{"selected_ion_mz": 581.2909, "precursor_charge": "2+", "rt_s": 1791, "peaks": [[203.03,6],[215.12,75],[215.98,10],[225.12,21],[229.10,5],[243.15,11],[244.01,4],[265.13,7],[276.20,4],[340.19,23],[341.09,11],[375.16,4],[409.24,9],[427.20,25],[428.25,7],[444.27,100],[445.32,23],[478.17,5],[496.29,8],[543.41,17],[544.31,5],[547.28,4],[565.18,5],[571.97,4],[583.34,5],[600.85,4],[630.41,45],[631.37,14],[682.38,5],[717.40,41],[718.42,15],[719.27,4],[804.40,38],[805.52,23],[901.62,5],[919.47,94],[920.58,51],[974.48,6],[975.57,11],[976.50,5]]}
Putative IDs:
* EIDSSSVPATR (99%)
Mass error: -0.1 ppm | Backbone bonds with an ion: 7 of 10 | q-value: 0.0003 | Observed mass: 1160.567 Da | Specificity: one end was not made by the enzyme
Peaks accounted for:
- 215.12: a2
- 225.12: b2-H2O
- 243.15: b2
- 276.20: y2
- 340.19: b3-H2O
- 427.20: b4-H2O or y4-NH3
- 444.27: y4
- 543.41: y5
- 544.31: y5 isotope
- 630.41: y6
- 631.37: y6 isotope
- 717.40: y7
- 804.40: y8
- 805.52: y8 isotope
- 919.47: y9
- 920.58: y9 isotope

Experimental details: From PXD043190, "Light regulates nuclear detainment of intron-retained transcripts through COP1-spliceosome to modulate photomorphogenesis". The sample comes from Arabidopsis thaliana. Recorded for this sample: genotype: DCS5 overexpression (YFP tag); treatment: immunoprecipitation bait DCS5 (YFP tag). Proteolytic enzyme: trypsin. The peptide ions were fragmented by HCD; the mass spectrometer was Orbitrap Fusion. The fragment scans are low resolution (about ±0.5 m/z).